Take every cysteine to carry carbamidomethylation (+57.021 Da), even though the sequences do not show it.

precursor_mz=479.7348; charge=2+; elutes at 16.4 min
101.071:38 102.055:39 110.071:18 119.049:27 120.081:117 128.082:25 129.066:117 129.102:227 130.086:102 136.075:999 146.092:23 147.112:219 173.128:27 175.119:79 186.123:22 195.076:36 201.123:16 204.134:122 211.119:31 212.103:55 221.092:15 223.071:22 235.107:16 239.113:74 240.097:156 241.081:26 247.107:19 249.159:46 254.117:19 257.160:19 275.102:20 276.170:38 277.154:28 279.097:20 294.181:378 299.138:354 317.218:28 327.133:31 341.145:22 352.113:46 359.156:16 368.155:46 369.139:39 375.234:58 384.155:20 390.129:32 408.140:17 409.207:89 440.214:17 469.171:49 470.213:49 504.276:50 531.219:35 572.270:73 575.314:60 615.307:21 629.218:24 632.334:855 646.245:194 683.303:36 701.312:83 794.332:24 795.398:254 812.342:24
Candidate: YYGAQ(deam)TVR
Confidence: 99%
Competing matches: n/a
Modified residues: deamidation on Q5
Calculated monoisotopic mass: 957.4556 Da
Intensity explained: 51%
Bonds covered: 6 of 7
Taxon: Homo sapiens
Order not shown by the fragments: T6-V7
Peak labels:
- imm Y, 136.075
- y6, 632.334
- a2, 299.138
- y7, 795.398
- internal GA, 129.066
- y1, 175.119
- y5, 575.314
- y3, 375.234
- y4, 504.276
- internal GA-CO, 101.071
- b2, 327.133
- internal TV-CO, 173.128
- y6-NH3, 615.307
- b3, 384.155
- y2-NH3, 257.160
- internal GAQ(deam)T, 359.156
- internal TV, 201.123
- internal YG, 221.092

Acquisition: Organism(s): Homo sapiens. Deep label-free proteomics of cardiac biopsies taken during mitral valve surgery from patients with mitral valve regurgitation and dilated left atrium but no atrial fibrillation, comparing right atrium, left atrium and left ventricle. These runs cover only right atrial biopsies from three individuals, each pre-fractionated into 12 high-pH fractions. Experimental condition: material: right atrium biopsy; clinical group: mitral valve regurgitation; fraction: 8. Protease: trypsin. Note that the data were acquired on Q Exactive with HCD fragmentation.